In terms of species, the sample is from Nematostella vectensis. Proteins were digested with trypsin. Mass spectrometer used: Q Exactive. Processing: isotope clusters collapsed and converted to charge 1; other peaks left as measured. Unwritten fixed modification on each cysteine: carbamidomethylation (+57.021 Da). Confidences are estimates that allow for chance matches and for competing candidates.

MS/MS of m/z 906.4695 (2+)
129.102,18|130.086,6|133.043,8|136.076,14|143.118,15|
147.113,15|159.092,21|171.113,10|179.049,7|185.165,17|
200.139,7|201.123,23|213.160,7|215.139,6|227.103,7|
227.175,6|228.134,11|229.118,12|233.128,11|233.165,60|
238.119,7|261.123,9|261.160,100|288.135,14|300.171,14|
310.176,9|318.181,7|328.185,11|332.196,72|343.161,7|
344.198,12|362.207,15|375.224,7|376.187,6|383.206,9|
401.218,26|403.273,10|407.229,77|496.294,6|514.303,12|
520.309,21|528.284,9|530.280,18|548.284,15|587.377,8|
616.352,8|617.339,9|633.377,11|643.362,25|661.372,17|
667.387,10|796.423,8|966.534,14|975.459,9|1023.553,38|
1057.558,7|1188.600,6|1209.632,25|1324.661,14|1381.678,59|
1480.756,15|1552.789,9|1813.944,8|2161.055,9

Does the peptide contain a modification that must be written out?
No, there is none to report.

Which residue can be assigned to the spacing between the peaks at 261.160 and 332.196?
The gap equals 71.036 and corresponds to alanine (A), which has a residue mass of 71.037.

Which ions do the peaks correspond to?
y1-H2O+ = 129.10, y1-NH3+ = 130.09, imm(Y) = 136.08, internal AV-CO = 143.12, y1+ = 147.11, imm(W) = 159.09, internal AV = 171.11, internal AVG = 228.13, internal PY-CO = 233.13, a2+ = 233.17, internal PY = 261.12, b2+ = 261.16, y2+ = 310.18, b3+ = 332.20, internal AVGD = 343.16, y3+ = 407.23, y4+ = 520.31, y5+ = 667.39, y6+ = 796.42, y8+ = 966.53, y9+ = 1023.55, y10+ = 1209.63, y11+ = 1324.66, y12+ = 1381.68, y13+ = 1480.76

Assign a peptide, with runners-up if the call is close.
FLAVGDWGGLEFLPYK [99%]

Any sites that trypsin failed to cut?
No missed sites.